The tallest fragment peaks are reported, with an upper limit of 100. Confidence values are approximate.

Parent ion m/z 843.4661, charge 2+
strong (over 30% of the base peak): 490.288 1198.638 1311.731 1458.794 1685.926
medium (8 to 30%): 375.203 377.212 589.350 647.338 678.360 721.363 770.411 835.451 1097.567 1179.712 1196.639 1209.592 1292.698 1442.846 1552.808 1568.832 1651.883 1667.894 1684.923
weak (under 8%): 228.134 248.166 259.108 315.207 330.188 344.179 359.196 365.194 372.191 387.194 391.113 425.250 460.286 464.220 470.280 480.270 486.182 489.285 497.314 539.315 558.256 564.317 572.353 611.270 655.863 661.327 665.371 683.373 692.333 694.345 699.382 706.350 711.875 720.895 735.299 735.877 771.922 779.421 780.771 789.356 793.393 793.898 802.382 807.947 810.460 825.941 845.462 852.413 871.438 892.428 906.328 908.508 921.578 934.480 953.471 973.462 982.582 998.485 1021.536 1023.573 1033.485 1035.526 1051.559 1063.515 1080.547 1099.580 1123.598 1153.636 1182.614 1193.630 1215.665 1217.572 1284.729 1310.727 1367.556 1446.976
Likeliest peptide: VQFLE(-18.01)QQNKVLETK
Probability: 0.35
Peak assignments: 228.134: b2 | 344.179: internal-LET | 359.196: y3-H2O | 372.191: internal-FLE(-18.01) | 375.203: b3 | 470.280: b4-H2O | 490.288: y4 | 589.350: y5 | 720.895: y12-H2O++ | 770.411: b13++ | 1080.547: b9-NH3 | 1097.567: b9 | 1196.639: b10 | 1198.638: y10 | 1292.698: b11-NH3 | 1311.731: y11 | 1458.794: y12 | 1568.832: y13-H2O | 1685.926: p

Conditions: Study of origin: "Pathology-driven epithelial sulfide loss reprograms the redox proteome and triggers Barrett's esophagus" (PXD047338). Origin (species): Homo sapiens. Protein cleavage by trypsin. Source instrument: timsTOF Pro 2.